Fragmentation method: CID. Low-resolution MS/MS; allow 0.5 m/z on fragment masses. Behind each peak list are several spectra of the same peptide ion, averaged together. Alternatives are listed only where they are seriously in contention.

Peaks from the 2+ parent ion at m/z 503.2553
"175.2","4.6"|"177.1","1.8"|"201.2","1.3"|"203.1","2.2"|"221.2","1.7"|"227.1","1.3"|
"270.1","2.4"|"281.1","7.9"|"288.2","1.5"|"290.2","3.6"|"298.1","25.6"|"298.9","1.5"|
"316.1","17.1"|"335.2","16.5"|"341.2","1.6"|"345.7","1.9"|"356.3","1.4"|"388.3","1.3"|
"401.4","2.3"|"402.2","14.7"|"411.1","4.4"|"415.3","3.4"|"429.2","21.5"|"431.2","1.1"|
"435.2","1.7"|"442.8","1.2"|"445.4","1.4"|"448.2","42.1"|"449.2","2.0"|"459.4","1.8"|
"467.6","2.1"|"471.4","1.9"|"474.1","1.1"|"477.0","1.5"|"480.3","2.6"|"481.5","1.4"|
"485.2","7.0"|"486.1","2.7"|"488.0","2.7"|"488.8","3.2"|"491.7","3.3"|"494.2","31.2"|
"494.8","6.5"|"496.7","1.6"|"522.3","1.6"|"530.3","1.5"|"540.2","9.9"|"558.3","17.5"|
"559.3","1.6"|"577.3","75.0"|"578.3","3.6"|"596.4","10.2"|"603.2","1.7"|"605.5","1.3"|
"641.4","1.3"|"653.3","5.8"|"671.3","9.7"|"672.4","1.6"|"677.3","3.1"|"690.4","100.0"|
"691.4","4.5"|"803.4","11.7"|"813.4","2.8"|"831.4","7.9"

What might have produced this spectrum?
DSILEIC[+57.0215]R
Match confidence: confident
Not ruled out: none found

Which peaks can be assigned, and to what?
203.1: b2, 298.1: b3-H2O, 316.1: b3, 335.2: y2, 402.2: y6^2+, 429.2: b4, 448.2: y3, 449.2: y3 isotope, 494.2: prec-H2O^2+, 540.2: b5-H2O, 558.3: b5, 577.3: y4, 578.3: y4 isotope, 653.3: b6-H2O, 671.3: b6, 690.4: y5, 691.4: y5 isotope, 803.4: y6, 813.4: b7-H2O, 831.4: b7